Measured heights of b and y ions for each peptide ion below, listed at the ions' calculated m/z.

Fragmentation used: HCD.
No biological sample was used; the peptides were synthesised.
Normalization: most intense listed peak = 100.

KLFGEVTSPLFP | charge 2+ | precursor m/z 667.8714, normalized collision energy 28
116.0706(100) [y1+]
242.1863(1) [b2+]
263.1390(48) [y2+]
376.2231(4) [y3+]
389.2547(1) [b3+]
431.7371(1) [b8++]
473.2758(4) [y4+]
480.2635(11) [b9++]
536.8055(3) [b10++]
560.3079(1) [y5+]
575.3188(4) [b5+]
610.3397(3) [b11++]
674.3872(6) [b6+]
775.4349(4) [b7+]
862.4669(21) [b8+]
946.4880(1) [y9+]
959.5197(5) [b9+]
1072.6038(73) [b10+]
1219.6721(38) [b11+]

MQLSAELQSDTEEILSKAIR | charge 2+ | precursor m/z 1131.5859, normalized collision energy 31
175.1190(25) [y1+]
260.1064(100) [b2+]
288.2030(9) [y2+]
359.2401(32) [y3+]
373.1904(38) [b3+]
460.2224(11) [b4+]
487.3351(13) [y4+]
531.2595(11) [b5+]
574.3671(45) [y5+]
660.3021(28) [b6+]
681.3672(5) [y12++]
687.4512(37) [y6+]
745.3965(5) [y13++]
773.3862(21) [b7+]
800.5353(21) [y7+]
801.9385(6) [y14++]
866.4598(4) [y15++]
901.4448(11) [b8+]
901.9783(11) [y16++]
929.5778(21) [y8+]
945.4944(21) [y17++]
1002.0364(25) [y18++]
1058.6205(10) [y9+]
1159.6681(36) [y10+]
1274.6951(26) [y11+]
1361.7271(73) [y12+]
1489.7856(45) [y13+]
1602.8698(22) [y14+]
1731.9124(5) [y15+]

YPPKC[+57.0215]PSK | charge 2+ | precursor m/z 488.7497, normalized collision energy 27
147.1128(3) [y1+]
261.1234(24) [b2+]
331.1976(2) [y3+]
358.6916(10) [y6++]
407.2180(77) [y7++]
491.2282(6) [y4+]
619.3232(3) [y5+]
646.3018(1) [b5+]
716.3760(100) [y6+]
813.4287(8) [y7+]
830.3865(1) [b7+]

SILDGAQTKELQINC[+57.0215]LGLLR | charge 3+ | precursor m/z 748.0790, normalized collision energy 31
175.1190(34) [y1+]
201.1234(100) [b2+]
288.2030(11) [y2+]
314.2074(14) [b3+]
366.2153(4) [y6++]
401.2871(6) [y3+]
429.2344(6) [b4+]
458.3085(36) [y4+]
486.2558(3) [b5+]
522.2720(5) [b10++]
571.3926(22) [y5+]
642.8433(5) [b12++]
685.3515(3) [b7+]
699.3854(4) [b13++]
728.9189(6) [y12++]
731.4233(27) [y6+]
779.4427(12) [y13++]
786.3992(8) [b8+]
836.4222(4) [b15++]
845.4662(64) [y7+]
878.9905(9) [y15++]
907.5013(40) [y16++]
914.4942(7) [b9+]
958.5502(38) [y8+]
965.0148(51) [y17++]
1021.5568(53) [y18++]
1043.5367(13) [b10+]
1086.6088(22) [y9+]
1156.6208(7) [b11+]
1199.6929(11) [y10+]
1284.6794(6) [b12+]
1328.7355(14) [y11+]
1456.8304(7) [y12+]

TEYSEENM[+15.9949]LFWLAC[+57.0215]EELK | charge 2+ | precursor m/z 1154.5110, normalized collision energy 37
147.1128(21) [y1+]
231.0975(100) [b2+]
260.1969(33) [y2+]
389.2395(16) [y3+]
394.1609(17) [b3+]
481.1929(6) [b4+]
518.2820(30) [y4+]
678.3127(72) [y5+]
739.2781(6) [b6+]
749.3498(90) [y6+]
862.4339(53) [y7+]
1048.5132(56) [y8+]
1195.5817(29) [y9+]
1308.6656(18) [y10+]